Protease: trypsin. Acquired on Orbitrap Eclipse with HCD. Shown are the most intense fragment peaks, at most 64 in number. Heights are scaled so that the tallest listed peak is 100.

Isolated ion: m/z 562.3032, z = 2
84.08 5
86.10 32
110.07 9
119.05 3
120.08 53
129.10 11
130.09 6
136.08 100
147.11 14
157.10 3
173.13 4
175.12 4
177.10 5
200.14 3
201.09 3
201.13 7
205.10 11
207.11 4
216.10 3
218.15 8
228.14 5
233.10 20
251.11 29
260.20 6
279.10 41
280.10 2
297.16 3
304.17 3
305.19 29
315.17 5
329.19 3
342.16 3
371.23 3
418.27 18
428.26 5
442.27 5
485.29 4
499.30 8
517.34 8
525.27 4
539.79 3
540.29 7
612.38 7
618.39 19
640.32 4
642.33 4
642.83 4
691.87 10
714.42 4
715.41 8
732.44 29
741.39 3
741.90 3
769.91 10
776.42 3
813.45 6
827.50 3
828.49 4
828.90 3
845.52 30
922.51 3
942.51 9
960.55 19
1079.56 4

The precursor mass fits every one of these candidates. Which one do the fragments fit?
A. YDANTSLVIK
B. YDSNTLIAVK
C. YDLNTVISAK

YDLNTVISAK, choice C.

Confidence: 0.99
Explained peaks:
* 84.08 = immonium K-17
* 86.10 = immonium L/I
* 129.10 = y1-18
* 130.09 = y1-17
* 136.08 = immonium Y
* 147.11 = y1
* 200.14 = y2-18
* 201.13 = y2-17
* 216.10 = int NT
* 218.15 = y2
* 228.14 = int LN
* 251.11 = a2
* 279.10 = b2
* 297.16 = int NTV-18
* 305.19 = y3
* 315.17 = int NTV
* 329.19 = int LNT
* 371.23 = int VISA
* 418.27 = y4
* 428.26 = int LNTV
* 517.34 = y5
* 618.39 = y6
* 714.42 = y7-18
* 715.41 = y7-17
* 732.44 = y7
* 828.49 = y8-17
* 845.52 = y8
* 960.55 = y9